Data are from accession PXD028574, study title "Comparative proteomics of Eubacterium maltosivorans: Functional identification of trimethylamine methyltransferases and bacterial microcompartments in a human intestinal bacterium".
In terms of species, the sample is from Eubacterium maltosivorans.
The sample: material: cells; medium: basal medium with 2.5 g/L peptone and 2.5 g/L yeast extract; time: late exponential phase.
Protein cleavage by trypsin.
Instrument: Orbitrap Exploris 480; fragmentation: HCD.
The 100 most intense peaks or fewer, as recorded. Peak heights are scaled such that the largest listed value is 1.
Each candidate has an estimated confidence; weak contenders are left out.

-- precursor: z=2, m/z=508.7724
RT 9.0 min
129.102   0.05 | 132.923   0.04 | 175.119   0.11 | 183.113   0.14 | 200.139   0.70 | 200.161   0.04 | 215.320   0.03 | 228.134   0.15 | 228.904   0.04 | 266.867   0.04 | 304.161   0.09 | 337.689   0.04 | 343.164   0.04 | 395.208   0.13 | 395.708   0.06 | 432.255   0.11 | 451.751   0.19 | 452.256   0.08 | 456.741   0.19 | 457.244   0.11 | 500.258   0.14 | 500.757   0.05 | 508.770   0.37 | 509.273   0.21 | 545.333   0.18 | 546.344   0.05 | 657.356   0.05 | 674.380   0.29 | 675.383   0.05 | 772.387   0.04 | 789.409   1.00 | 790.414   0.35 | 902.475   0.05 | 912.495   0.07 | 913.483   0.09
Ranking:
- NLDELKER (confidence 99%)
Modifications: none
Elemental formula: C42H73N13O16
Calculated mass: 1015.5298 Da
Species: Eubacterium maltosivorans
Precursor neutral mass: 1015.530 Da
Interpreted peaks:
175.119	y1
200.139	a2
228.134	b2
304.161	y2
337.689	y5++
343.164	b3
395.208	y6++
395.708	y6++ iso1
432.255	y3
451.751	y7++
452.256	y7++ iso1
500.258	precursor-NH3++
500.757	precursor-NH3++ iso1
508.770	precursor++
509.273	precursor++ iso1
545.333	y4
657.356	y5-NH3
674.380	y5
675.383	y5 iso1
772.387	y6-NH3
789.409	y6
790.414	y6 iso1